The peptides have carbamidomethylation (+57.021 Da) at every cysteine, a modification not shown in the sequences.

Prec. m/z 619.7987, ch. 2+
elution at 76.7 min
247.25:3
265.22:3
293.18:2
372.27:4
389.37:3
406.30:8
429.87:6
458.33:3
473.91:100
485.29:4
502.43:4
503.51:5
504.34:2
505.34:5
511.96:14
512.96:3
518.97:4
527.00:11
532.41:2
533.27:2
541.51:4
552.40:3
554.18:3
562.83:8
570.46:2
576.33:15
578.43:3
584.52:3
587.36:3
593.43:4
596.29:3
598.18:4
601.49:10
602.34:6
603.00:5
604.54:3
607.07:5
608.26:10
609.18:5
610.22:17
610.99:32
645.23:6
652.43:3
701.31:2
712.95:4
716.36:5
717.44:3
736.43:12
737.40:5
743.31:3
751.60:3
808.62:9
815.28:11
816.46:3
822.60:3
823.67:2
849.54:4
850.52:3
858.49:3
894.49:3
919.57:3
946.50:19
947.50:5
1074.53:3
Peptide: EYPLCAVQMK
Probability: 99%
Molecular formula: C54H87N13O16S2
Precursor mass error: -0.5 ppm
Intensity explained: 50%
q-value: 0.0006
Order not shown by the fragments: E1-Y2, Q8-K10
Ion assignments:
a2: 265.22
b2: 293.18
b3-H2O: 372.27
y3: 406.30
y8^2+: 473.91
b4-H2O: 485.29
y4: 505.34
y5: 576.33
precursor-H2O^2+: 610.99
b6-H2O: 716.36
y6: 736.43
y6 iso1: 737.40
y7: 849.54
y8: 946.50
y8 iso1: 947.50
b9-H2O: 1074.53

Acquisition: Sample: Magallana gigas. Recorded for this sample: material: gill mitochondria; extract: phosphoprotein-enriched mitochondrial proteins. Proteolysis: trypsin. The spectra were recorded with CID fragmentation. Low-resolution MS/MS; allow 0.5 m/z on fragment masses.